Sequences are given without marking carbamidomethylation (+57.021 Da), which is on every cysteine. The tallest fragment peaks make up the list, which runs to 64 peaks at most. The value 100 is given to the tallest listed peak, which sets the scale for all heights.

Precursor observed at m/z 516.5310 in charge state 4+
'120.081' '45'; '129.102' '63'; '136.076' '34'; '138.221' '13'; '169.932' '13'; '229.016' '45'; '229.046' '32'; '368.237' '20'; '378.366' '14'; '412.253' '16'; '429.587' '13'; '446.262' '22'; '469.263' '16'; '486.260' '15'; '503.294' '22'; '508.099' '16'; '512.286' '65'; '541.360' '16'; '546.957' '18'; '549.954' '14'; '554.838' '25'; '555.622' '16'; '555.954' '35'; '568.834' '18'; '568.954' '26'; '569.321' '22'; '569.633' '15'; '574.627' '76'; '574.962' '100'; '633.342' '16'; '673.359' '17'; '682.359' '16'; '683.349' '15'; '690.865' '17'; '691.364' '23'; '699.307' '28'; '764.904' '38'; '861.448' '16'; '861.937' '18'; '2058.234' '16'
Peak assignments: b2++ +KK at 129.102, b5 +RGA at 541.360, b7++ +PP at 368.237, b10++ +SSN at 512.286, b11++ +I at 568.834, b12++ +E at 633.342, b13++ +D at 690.865, b15+++ +FH at 555.622, b16++ +G at 861.448, b16+++ at 574.627, b9-H2O++ at 446.262, b13-NH3++ at 682.359, Imm-F at 120.081, b16+++ M+1 at 574.962, b13++ M+1 at 691.364
Peptide: KKRGAPPSSNIEDFHGLLP (prob. 99%)
Modified residues: none | Molecular formula: C92H147N27O27 | Precursor mass error: -0.5 ppm | Explained intensity: 50% | Taxon: Homo sapiens | Measured neutral mass: 2062.095 Da | Order not shown by the fragments: R3-A5, S8-N10, F14-H15, L17-P19

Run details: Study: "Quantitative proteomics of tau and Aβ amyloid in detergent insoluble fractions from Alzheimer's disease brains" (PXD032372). Taxonomy: Homo sapiens. Conditions of this sample: material: frontal cortex; clinical group: Alzheimer's disease. The peptides come from proteins digested with Lys-N. Setup: Orbitrap Eclipse, HCD.